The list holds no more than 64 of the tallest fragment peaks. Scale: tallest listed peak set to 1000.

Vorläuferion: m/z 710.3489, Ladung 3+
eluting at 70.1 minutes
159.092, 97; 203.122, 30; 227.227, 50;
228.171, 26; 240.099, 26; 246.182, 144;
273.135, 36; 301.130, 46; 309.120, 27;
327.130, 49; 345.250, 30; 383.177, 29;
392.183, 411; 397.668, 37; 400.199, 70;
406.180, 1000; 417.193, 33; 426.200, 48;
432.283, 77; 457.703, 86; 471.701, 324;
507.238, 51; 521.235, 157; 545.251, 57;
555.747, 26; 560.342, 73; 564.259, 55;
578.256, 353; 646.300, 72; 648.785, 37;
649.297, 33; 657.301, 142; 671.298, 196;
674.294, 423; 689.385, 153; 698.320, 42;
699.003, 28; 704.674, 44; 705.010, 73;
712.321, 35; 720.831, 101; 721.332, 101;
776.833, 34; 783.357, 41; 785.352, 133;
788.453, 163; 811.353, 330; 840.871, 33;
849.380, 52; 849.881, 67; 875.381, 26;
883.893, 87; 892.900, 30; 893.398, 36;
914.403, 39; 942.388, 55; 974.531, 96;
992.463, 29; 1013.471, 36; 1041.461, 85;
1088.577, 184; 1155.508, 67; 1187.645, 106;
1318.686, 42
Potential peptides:
1. RMEQEHMVNWVEQSVVK - 0.99
Calculated mass: 2128.0194 Da
Precursor mass error: +2.6 ppm
Share of listed intensity explained: 82%
Cleavages seen: 13 of 16
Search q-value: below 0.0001
From protein: ATP synthase subunit b (atp5pb, Q5XJJ3)
Position in protein: 205-221
Protein's organism: Danio rerio
Order not shown by the fragments: R1-E3, V16-K17
Labelled peaks:
y2 +VK: 246.182
y3 +V: 345.250
y4 +S: 432.283
y5 +Q: 560.342
y6 +E: 689.385
y7 +V: 788.453
y8 +W: 974.531
y9 +N: 1088.577
y10 +V: 1187.645
y11 +M: 1318.686
b3 +RME: 417.193
b4 +Q: 545.251
b5 +E: 674.294
b6 +H: 811.353
b6++: 406.180
b7 +M: 942.388
b7++: 471.701
b8 +V: 1041.461
b8++: 521.235
b9 +N: 1155.508
b9++: 578.256
b10++ +W: 671.298
b11++ +V: 720.831
b12++ +E: 785.352
b13++ +Q: 849.380
b14++ +S: 892.900
y2-H2O: 228.171
b6-NH3++: 397.668
b11-NH3++: 712.321
b12-NH3++: 776.833
b13-NH3++: 840.871
b14-H2O++: 883.893
a5: 646.300
a6: 783.357
a7: 914.403
a8: 1013.471
p-NH3+++: 704.674
internal-NW-CO: 273.135
internal-NW: 301.130
internal-VNW: 400.199
imm(W): 159.092
p-NH3+++ isotope: 705.010
b11++ isotope: 721.332
b13++ isotope: 849.881
b14++ isotope: 893.398

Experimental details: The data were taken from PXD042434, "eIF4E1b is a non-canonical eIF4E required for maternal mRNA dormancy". Biological source: Danio rerio. For digestion, trypsin was used. Fragment ions were generated by HCD.